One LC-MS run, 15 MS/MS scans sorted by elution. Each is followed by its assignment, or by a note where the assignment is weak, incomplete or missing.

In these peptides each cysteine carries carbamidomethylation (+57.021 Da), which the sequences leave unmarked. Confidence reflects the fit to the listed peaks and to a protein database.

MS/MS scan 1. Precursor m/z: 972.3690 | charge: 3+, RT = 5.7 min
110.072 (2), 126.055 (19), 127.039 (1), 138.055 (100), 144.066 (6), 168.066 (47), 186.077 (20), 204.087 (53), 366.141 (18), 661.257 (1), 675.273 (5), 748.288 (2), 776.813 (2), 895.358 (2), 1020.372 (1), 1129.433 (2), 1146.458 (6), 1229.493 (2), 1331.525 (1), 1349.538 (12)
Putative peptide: HNFSHCCGK carrying about 1769 Da of N-glycan of unsettled composition, probability 90%
Peak identities:
m/z 138.055: oxonium HexNAc fragment
m/z 204.087: oxonium HexNAc
m/z 168.066: oxonium HexNAc-2H2O
m/z 186.077: oxonium HexNAc-H2O
m/z 366.141: oxonium HexHexNAc
m/z 1349.538: Y1
m/z 1146.458: Y0
m/z 144.066: oxonium HexNAc fragment
m/z 675.273: Y1^2+
m/z 895.358: y_7
m/z 776.813: Y2^2+
m/z 110.072: Imm-H
m/z 748.288: y_6
m/z 661.257: y_5

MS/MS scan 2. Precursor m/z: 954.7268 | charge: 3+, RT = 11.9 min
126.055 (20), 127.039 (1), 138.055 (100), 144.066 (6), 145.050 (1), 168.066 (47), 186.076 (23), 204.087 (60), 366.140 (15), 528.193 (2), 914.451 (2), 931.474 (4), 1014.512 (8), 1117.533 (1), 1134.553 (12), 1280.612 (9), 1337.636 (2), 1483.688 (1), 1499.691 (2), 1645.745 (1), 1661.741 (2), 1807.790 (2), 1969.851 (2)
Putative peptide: unidentified

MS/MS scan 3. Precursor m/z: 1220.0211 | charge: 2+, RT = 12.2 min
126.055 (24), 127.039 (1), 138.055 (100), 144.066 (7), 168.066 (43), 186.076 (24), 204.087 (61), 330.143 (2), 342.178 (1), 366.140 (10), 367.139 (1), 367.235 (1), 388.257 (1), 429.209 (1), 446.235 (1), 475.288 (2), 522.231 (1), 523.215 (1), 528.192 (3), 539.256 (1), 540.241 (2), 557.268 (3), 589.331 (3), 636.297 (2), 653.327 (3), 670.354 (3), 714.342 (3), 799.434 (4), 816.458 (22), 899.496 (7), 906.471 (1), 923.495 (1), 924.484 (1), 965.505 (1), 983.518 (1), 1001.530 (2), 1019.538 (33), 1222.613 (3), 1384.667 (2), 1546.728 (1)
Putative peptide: LN(+1622.58)NSQIK, probability 90%
Formula: C96H163N15O57 | Calculated monoisotopic mass: 2438.0317 Da | Error: -1.7 ppm | Share of listed intensity explained: 86% | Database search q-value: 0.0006 | Species: Mus musculus
Peak identities:
m/z 138.055: oxonium HexNAc fragment
m/z 204.087: oxonium HexNAc
m/z 168.066: oxonium HexNAc-2H2O
m/z 1019.538: Y1
m/z 186.076: oxonium HexNAc-H2O
m/z 816.458: Y0
m/z 366.140: oxonium HexHexNAc
m/z 144.066: oxonium HexNAc fragment
m/z 557.268: b_5
m/z 1222.613: Y2
m/z 589.331: y_5
m/z 528.192: oxonium Hex2HexNAc
m/z 653.327: b_6-NH3
m/z 670.354: b_6
m/z 475.288: y_4
m/z 1384.667: Y3
m/z 540.241: b_5-NH3
m/z 330.143: int. NSQ
m/z 1546.728: Y4
m/z 388.257: y_3
m/z 429.209: b_4
m/z 539.256: b_5-H2O
m/z 342.178: b_3

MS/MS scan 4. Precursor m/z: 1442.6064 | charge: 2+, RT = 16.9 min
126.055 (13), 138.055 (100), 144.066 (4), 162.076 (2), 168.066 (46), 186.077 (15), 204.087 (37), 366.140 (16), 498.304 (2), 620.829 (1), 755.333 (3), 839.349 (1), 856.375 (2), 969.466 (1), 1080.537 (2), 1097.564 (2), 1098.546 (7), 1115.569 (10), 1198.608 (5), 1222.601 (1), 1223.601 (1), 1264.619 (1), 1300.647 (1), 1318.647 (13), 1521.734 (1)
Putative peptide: STEVSNHTLK with an N-glycan of about 1769 Da, composition not settled, probability 90%
Peak identities:
m/z 138.055: oxonium HexNAc fragment
m/z 168.066: oxonium HexNAc-2H2O
m/z 204.087: oxonium HexNAc
m/z 366.140: oxonium HexHexNAc
m/z 186.077: oxonium HexNAc-H2O
m/z 1318.647: Y1
m/z 1115.569: Y0
m/z 144.066: oxonium HexNAc fragment
m/z 755.333: b_7
m/z 498.304: y_4
m/z 856.375: b_8
m/z 969.466: b_9
m/z 1521.734: Y2
m/z 839.349: b_8-NH3

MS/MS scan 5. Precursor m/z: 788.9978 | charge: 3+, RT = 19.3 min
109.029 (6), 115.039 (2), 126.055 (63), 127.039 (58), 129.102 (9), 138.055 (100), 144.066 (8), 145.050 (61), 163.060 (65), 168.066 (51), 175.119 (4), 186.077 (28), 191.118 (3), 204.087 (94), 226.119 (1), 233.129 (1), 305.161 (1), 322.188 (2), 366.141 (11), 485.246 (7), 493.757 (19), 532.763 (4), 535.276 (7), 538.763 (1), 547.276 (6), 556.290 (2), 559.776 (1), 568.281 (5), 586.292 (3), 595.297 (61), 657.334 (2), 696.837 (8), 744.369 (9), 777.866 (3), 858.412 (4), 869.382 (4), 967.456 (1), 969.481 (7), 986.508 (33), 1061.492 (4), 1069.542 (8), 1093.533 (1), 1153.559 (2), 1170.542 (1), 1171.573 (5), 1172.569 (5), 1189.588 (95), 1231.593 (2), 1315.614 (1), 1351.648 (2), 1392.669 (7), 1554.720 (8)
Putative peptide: KN(+1378.48)STAYFR, probability 90%
Formula: C96H153N15O53 | Calculated monoisotopic mass: 2363.9738 Da | Error: -1.0 ppm | Share of listed intensity explained: 62% | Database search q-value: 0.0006 | Species: Mus musculus
Peak identities:
m/z 138.055: oxonium HexNAc fragment
m/z 1189.588: Y1
m/z 204.087: oxonium HexNAc
m/z 595.297: Y1^2+
m/z 168.066: oxonium HexNAc-2H2O
m/z 986.508: Y0
m/z 186.077: oxonium HexNAc-H2O
m/z 493.757: Y0^2+
m/z 366.141: oxonium HexHexNAc
m/z 744.369: y_6
m/z 696.837: Y2^2+
m/z 1554.720: Y3
m/z 144.066: oxonium HexNAc fragment
m/z 485.246: y_3
m/z 1392.669: Y2
m/z 175.119: y_1
m/z 858.412: y_7
m/z 777.866: Y3^2+
m/z 556.290: y_4
m/z 657.334: y_5
m/z 322.188: y_2
m/z 226.119: b_2-NH3
m/z 305.161: y_2-NH3

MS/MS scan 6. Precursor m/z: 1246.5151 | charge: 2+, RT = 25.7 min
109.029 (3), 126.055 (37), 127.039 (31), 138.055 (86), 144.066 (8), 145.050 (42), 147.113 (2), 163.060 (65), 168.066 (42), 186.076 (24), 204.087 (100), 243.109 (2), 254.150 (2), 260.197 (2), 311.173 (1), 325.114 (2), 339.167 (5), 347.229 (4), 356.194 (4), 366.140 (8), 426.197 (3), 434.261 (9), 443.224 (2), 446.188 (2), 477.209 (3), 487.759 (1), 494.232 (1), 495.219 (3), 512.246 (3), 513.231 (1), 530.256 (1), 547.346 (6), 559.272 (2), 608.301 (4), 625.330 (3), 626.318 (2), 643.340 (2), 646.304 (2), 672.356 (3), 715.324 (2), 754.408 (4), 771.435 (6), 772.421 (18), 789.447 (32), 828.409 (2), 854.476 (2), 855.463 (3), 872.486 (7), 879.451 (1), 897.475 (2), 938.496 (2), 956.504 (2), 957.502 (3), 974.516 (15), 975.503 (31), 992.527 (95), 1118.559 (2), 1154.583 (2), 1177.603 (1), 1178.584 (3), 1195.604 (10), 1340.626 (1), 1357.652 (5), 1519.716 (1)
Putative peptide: QN(+1702.58)LSSIK, probability 90%
Formula: C97H166N12O62 | Calculated monoisotopic mass: 2491.0206 Da | Error: -2.0 ppm | Share of listed intensity explained: 60% | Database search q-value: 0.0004 | Species: Mus musculus
Peak identities:
m/z 204.087: oxonium HexNAc
m/z 992.527: Y1
m/z 138.055: oxonium HexNAc fragment
m/z 168.066: oxonium HexNAc-2H2O
m/z 789.447: Y0
m/z 186.076: oxonium HexNAc-H2O
m/z 1195.604: Y2
m/z 434.261: y_4
m/z 144.066: oxonium HexNAc fragment
m/z 366.140: oxonium HexHexNAc
m/z 547.346: y_5
m/z 339.167: b_3-NH3
m/z 1357.652: Y3
m/z 347.229: y_3
m/z 356.194: b_3
m/z 625.330: b_6-H2O
m/z 512.246: b_5-H2O
m/z 426.197: b_4-NH3
m/z 643.340: b_6
m/z 243.109: b_2
m/z 626.318: b_6-NH3
m/z 147.113: y_1
m/z 260.197: y_2
m/z 443.224: b_4
m/z 1519.716: Y4
m/z 513.231: b_5-NH3
m/z 530.256: b_5

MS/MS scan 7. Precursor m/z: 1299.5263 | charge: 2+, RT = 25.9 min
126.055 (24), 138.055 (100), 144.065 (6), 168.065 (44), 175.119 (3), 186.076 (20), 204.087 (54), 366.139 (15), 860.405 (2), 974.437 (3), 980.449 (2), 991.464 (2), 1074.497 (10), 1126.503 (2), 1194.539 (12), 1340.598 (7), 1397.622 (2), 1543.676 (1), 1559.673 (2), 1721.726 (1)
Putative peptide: not identified

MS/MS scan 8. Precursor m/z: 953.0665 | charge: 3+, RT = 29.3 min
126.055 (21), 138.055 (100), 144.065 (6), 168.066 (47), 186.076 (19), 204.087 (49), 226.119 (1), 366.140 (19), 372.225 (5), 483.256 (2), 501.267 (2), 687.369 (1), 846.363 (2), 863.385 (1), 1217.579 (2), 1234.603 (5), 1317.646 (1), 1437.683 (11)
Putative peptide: FANNTSVEPQK, carrying an N-glycan of composition HexNAc4Hex5 (+1622.582 Da) at an undetermined site, probability 90%
Peak identities:
m/z 138.055: oxonium HexNAc fragment
m/z 204.087: oxonium HexNAc
m/z 168.066: oxonium HexNAc-2H2O
m/z 366.140: oxonium HexHexNAc
m/z 186.076: oxonium HexNAc-H2O
m/z 1437.683: Y1
m/z 144.065: oxonium HexNAc fragment
m/z 372.225: y_3
m/z 1234.603: Y0
m/z 483.256: y_4-H2O
m/z 846.363: b_8-NH3
m/z 501.267: y_4
m/z 687.369: y_6
m/z 226.119: int. PQ
m/z 863.385: b_8

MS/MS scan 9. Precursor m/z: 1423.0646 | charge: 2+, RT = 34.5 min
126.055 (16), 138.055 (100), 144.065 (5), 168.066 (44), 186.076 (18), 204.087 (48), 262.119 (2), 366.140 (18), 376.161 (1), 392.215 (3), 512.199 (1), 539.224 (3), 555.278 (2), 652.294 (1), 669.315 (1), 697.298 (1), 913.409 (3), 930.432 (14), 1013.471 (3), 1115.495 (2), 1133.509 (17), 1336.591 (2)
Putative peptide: NFNYSASK plus an N-glycan near 1915 Da; its composition is open, probability 90%
Peak identities:
m/z 138.055: oxonium HexNAc fragment
m/z 204.087: oxonium HexNAc
m/z 168.066: oxonium HexNAc-2H2O
m/z 366.140: oxonium HexHexNAc
m/z 186.076: oxonium HexNAc-H2O
m/z 1133.509: Y1
m/z 930.432: Y0
m/z 144.065: oxonium HexNAc fragment
m/z 392.215: y_4
m/z 539.224: b_4
m/z 262.119: b_2
m/z 555.278: y_5
m/z 1336.591: Y2
m/z 652.294: y_6-NH3
m/z 512.199: oxonium HexHexNAcFuc
m/z 376.161: b_3
m/z 669.315: y_6
m/z 697.298: b_6

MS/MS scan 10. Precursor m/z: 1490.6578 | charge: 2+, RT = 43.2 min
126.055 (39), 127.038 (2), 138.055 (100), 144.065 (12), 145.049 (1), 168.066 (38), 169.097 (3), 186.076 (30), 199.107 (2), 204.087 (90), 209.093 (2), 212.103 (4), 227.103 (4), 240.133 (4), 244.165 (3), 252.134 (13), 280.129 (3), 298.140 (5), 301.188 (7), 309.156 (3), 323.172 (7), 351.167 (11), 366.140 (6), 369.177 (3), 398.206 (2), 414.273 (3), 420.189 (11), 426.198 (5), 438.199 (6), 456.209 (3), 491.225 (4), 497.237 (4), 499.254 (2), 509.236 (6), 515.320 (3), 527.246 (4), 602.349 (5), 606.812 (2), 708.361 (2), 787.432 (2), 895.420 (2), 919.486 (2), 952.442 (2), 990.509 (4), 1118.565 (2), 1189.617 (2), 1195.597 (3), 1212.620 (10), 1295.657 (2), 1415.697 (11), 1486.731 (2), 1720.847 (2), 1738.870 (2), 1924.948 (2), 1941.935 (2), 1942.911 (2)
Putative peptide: EPAASAPEAQANSTLGPK plus an N-glycan near 1241 Da; its composition is open, probability 90%
Peak identities:
m/z 138.055: oxonium HexNAc fragment
m/z 204.087: oxonium HexNAc
m/z 168.066: oxonium HexNAc-2H2O
m/z 186.076: oxonium HexNAc-H2O
m/z 144.065: oxonium HexNAc fragment
m/z 351.167: b_4-H2O
m/z 1212.620: y_12
m/z 301.188: y_3
m/z 438.199: b_5-H2O
m/z 366.140: oxonium HexHexNAc
m/z 509.236: b_6-H2O
m/z 298.140: b_3
m/z 602.349: y_6
m/z 426.198: int. PEAQ
m/z 497.237: int. PEAQA
m/z 240.133: int. PAA
m/z 527.246: b_6
m/z 227.103: b_2
m/z 515.320: y_5
m/z 1195.597: y_12-NH3
m/z 169.097: int. PA
m/z 280.129: b_3-H2O
m/z 369.177: b_4
m/z 414.273: y_4
m/z 244.165: y_2
m/z 456.209: b_5
m/z 199.107: a_2
m/z 787.432: y_8
m/z 606.812: y_12^2+
m/z 1941.935: Y1
m/z 1738.870: Y0
m/z 398.206: int. PAASA
m/z 499.254: a_6
m/z 209.093: b_2-H2O
m/z 952.442: b_10

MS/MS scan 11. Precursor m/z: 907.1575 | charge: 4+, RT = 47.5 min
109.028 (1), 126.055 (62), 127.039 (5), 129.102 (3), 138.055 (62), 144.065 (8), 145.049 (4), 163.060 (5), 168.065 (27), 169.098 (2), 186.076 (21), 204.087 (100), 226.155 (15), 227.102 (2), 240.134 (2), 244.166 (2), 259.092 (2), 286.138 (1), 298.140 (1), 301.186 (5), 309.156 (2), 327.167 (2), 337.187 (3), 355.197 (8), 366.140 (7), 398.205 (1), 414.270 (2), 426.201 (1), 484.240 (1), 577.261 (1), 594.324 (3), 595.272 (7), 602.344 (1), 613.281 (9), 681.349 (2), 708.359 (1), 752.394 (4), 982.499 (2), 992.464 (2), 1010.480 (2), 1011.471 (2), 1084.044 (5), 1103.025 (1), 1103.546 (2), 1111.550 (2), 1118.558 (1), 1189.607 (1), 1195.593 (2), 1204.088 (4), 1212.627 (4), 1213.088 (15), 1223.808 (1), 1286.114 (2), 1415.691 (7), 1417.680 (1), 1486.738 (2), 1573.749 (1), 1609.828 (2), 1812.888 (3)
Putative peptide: EEPKEPAASAPEAQAN(+1403.51)STLGPK, probability 90%
Formula: C148H241N29O75 | Calculated monoisotopic mass: 3624.5936 Da | Error: +2.0 ppm | Share of listed intensity explained: 73% | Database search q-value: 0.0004 | Species: Mus musculus
Peak identities:
m/z 204.087: oxonium HexNAc
m/z 138.055: oxonium HexNAc fragment
m/z 168.065: oxonium HexNAc-2H2O
m/z 186.076: oxonium HexNAc-H2O
m/z 226.155: y_2-H2O
m/z 1213.088: Y1^2+
m/z 613.281: b_5
m/z 144.065: oxonium HexNAc fragment
m/z 355.197: int. EPK
m/z 595.272: b_5-H2O
m/z 366.140: oxonium HexHexNAc
m/z 301.186: y_3
m/z 1212.627: y_12
m/z 337.187: int. EPK-H2O
m/z 594.324: int. PKEPAA
m/z 129.102: y_1-H2O
m/z 1111.550: Y0^2+
m/z 1286.114: Y1+Fuc^2+
m/z 240.134: int. PAA
m/z 227.102: int. EP
m/z 259.092: b_2
m/z 982.499: y_20^2+
m/z 992.464: b_10-H2O
m/z 1195.593: y_12-NH3
m/z 1010.480: b_10
m/z 414.270: y_4
m/z 244.166: y_2
m/z 169.098: int. PA
m/z 1609.828: y_17
m/z 327.167: int. PAAS
m/z 298.140: b_5-H2O^2+
m/z 484.240: b_4
m/z 398.205: int. PAASA
m/z 602.344: y_6
m/z 426.201: int. PEAQ

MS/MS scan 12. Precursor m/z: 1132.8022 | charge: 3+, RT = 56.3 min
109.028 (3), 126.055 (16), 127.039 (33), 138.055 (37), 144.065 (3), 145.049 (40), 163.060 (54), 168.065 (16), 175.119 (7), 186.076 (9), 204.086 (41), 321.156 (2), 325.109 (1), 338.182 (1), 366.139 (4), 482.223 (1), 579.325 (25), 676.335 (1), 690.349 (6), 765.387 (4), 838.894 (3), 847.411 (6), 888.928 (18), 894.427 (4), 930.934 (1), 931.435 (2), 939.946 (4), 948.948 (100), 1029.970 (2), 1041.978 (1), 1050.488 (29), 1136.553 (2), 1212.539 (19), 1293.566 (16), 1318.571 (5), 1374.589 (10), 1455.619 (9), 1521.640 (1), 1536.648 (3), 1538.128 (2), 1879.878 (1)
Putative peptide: AN(+1702.58)ESRLEEADQLYR, probability 90%
Formula: C134H218N24O77 | Calculated monoisotopic mass: 3395.3881 Da | Error: -1.0 ppm | Share of listed intensity explained: 61% | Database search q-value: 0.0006 | Species: Mus musculus
Peak identities:
m/z 948.948: Y1^2+
m/z 204.086: oxonium HexNAc
m/z 138.055: oxonium HexNAc fragment
m/z 1050.488: Y2^2+
m/z 579.325: y_4
m/z 1212.539: Y4^2+
m/z 168.065: oxonium HexNAc-2H2O
m/z 1293.566: Y5^2+
m/z 186.076: oxonium HexNAc-H2O
m/z 175.119: y_1
m/z 847.411: Y0^2+
m/z 690.349: y_11^2+
m/z 765.387: y_6
m/z 366.139: oxonium HexHexNAc
m/z 894.427: y_7
m/z 144.065: oxonium HexNAc fragment
m/z 1136.553: y_9
m/z 321.156: y_2-NH3
m/z 338.182: y_2
m/z 676.335: y_5-H2O

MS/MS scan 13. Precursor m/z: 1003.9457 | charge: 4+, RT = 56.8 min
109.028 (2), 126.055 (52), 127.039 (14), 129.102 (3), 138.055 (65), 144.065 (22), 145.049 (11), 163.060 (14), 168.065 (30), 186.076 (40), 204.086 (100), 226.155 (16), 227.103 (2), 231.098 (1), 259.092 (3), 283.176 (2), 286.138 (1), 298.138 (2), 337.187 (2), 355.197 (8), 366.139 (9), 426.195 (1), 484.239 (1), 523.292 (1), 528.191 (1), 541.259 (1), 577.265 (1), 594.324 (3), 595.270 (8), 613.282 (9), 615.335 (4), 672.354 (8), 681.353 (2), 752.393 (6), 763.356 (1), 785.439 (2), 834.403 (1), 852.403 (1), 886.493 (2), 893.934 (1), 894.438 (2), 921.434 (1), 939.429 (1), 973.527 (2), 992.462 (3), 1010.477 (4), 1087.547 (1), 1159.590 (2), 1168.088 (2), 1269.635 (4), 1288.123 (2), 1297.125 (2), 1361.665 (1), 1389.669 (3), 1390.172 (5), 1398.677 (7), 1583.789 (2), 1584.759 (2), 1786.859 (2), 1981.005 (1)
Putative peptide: EEPKEPAASAPEAQAN(+1419.50)STLGPKEEL, probability 90%
Formula: C164H266N32O83 | Calculated monoisotopic mass: 4011.7577 Da | Error: -1.0 ppm | Share of listed intensity explained: 75% | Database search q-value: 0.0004 | Species: Mus musculus
Peak identities:
m/z 204.086: oxonium HexNAc
m/z 138.055: oxonium HexNAc fragment
m/z 186.076: oxonium HexNAc-H2O
m/z 168.065: oxonium HexNAc-2H2O
m/z 144.065: oxonium HexNAc fragment
m/z 226.155: int. PK
m/z 613.282: b_5
m/z 366.139: oxonium HexHexNAc
m/z 672.354: y_6
m/z 595.270: b_5-H2O
m/z 355.197: int. EPK
m/z 1398.677: Y1^2+
m/z 615.335: y_5
m/z 1269.635: y_12-NH3
m/z 1010.477: b_10
m/z 259.092: b_2
m/z 594.324: int. PKEPAA
m/z 992.462: b_10-H2O
m/z 1297.125: Y0^2+
m/z 337.187: int. EPK-H2O
m/z 785.439: y_7
m/z 227.103: int. EP
m/z 1168.088: y_23^2+
m/z 973.527: y_9
m/z 283.176: int. GPK
m/z 1159.590: y_23-NH3^2+
m/z 886.493: y_8
m/z 1583.789: y_15
m/z 298.138: b_5-H2O^2+
m/z 921.434: b_9-H2O
m/z 528.191: oxonium Hex2HexNAc
m/z 231.098: a_2
m/z 939.429: b_9
m/z 763.356: b_7-H2O
m/z 426.195: int. PEAQ
m/z 484.239: b_4
m/z 834.403: b_8-H2O
m/z 852.403: b_8
m/z 1981.005: y_20

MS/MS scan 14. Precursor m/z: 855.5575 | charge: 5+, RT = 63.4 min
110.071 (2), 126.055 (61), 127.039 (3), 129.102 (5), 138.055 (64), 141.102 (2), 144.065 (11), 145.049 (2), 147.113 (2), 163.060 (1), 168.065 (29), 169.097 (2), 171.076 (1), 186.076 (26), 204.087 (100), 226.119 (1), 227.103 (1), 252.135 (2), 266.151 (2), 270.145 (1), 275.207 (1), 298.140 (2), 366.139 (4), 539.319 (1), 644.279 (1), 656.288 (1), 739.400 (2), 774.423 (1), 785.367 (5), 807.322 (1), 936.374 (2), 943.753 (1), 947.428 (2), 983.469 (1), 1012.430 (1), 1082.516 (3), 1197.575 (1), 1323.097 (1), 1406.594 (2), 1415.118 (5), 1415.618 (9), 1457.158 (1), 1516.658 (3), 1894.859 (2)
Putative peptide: NATYGHYEPGEEFHDVEDAETYKK plus an N-glycan near 1445 Da; its composition is open, probability 90%
Peak identities:
m/z 204.087: oxonium HexNAc
m/z 138.055: oxonium HexNAc fragment
m/z 168.065: oxonium HexNAc-2H2O
m/z 186.076: oxonium HexNAc-H2O
m/z 144.065: oxonium HexNAc fragment
m/z 1415.618: Y0^2+ M+1
m/z 129.102: y_1-H2O
m/z 1415.118: Y0^2+
m/z 366.139: oxonium HexHexNAc
m/z 1516.658: Y1^2+
m/z 739.400: y_6
m/z 936.374: b_8
m/z 110.071: Imm-H
m/z 147.113: y_1
m/z 947.428: y_16^2+
m/z 227.103: int. EP
m/z 943.753: Y0^3+
m/z 644.279: b_6
m/z 275.207: y_2
m/z 539.319: y_4
m/z 983.469: y_8
m/z 1197.575: y_10

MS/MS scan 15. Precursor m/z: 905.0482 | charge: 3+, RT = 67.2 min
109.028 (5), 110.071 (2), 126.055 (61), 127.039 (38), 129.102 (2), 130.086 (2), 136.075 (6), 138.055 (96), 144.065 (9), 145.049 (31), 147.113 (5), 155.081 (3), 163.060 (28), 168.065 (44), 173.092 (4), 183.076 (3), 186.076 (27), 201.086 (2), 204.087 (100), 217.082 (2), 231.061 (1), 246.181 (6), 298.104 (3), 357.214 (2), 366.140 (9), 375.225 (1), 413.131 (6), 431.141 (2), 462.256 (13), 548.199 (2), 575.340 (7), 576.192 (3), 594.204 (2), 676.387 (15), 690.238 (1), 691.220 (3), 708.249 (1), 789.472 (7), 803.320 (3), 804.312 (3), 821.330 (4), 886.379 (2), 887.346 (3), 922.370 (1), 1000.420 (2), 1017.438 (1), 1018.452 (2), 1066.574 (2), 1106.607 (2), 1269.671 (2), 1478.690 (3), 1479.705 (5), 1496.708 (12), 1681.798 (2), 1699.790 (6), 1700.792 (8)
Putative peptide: EADDYN(+1216.42)LTISEVK, probability 90%
Formula: C110H177N17O61 | Calculated monoisotopic mass: 2712.1271 Da | Error: -1.6 ppm | Share of listed intensity explained: 69% | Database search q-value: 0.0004 | Species: Mus musculus
Peak identities:
m/z 204.087: oxonium HexNAc
m/z 138.055: oxonium HexNAc fragment
m/z 168.065: oxonium HexNAc-2H2O
m/z 186.076: oxonium HexNAc-H2O
m/z 676.387: y_6
m/z 462.256: y_4
m/z 1496.708: Y0
m/z 144.065: oxonium HexNAc fragment
m/z 366.140: oxonium HexHexNAc
m/z 1700.792: Y1 M+1
m/z 789.472: y_7
m/z 575.340: y_5
m/z 246.181: y_2
m/z 136.075: Imm-Y
m/z 1699.790: Y1
m/z 413.131: b_4-H2O
m/z 147.113: y_1
m/z 173.092: a_2
m/z 821.330: b_7
m/z 803.320: b_7-H2O
m/z 298.104: b_3-H2O
m/z 576.192: b_5-H2O
m/z 691.220: b_6-NH3
m/z 804.312: b_7-NH3
m/z 183.076: b_2-H2O
m/z 201.086: b_2
m/z 129.102: y_1-H2O
m/z 357.214: y_3-H2O
m/z 1066.574: y_9
m/z 130.086: y_1-NH3
m/z 431.141: b_4
m/z 594.204: b_5
m/z 217.082: int. SE
m/z 690.238: b_6-H2O
m/z 231.061: int. DD
m/z 922.370: b_8
m/z 375.225: y_3
m/z 708.249: b_6

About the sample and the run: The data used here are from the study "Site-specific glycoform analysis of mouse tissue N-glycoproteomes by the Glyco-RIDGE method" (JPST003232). Sample origin: Mus musculus. Sample conditions: material: pancreas. The proteins were cleaved with trypsin. The measurements were made on LTQ Orbitrap Velos.